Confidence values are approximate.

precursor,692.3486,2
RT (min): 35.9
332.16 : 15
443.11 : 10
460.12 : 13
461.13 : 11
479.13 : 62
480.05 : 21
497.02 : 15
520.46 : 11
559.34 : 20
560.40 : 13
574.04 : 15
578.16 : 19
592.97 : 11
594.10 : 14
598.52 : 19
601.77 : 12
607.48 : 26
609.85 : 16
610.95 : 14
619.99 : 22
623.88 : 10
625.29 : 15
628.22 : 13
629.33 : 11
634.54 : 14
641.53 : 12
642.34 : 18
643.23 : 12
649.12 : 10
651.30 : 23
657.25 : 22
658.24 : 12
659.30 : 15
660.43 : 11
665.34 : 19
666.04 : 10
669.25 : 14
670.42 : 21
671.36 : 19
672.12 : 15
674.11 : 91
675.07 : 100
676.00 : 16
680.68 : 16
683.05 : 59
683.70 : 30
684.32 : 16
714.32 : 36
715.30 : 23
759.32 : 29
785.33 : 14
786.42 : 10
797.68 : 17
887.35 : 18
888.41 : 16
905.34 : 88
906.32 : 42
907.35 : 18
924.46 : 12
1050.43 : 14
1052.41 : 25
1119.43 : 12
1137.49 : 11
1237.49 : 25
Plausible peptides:
  GIYYQAEVQGQK 0.99
Mods: none; Calculated mass: 1382.6830 Da; Precursor mass error: -0.3 ppm; Backbone bonds with an ion: 7 of 11; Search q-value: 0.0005; Observed mass: 1382.683 Da
Annotated peaks: y3+ = 332.16, y4+ = 460.12, b4-H2O+ = 479.13, b4-H2O+ isotope = 480.05, b4+ = 497.02, y5+ = 559.34, b5+ = 625.29, precursor-H2O++ = 683.05, y7+ = 759.32, y8+ = 887.35, b8+ = 924.46, y9+ = 1050.43, b9+ = 1052.41, b11+ = 1237.49

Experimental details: Only two runs are present: one labelled as a control and one labelled 'PDSSalt', probably a salt treatment or a different sample type. The enzyme used for digestion was trypsin. Fragment ions were generated by CID. The fragment scans are low resolution (about ±0.5 m/z).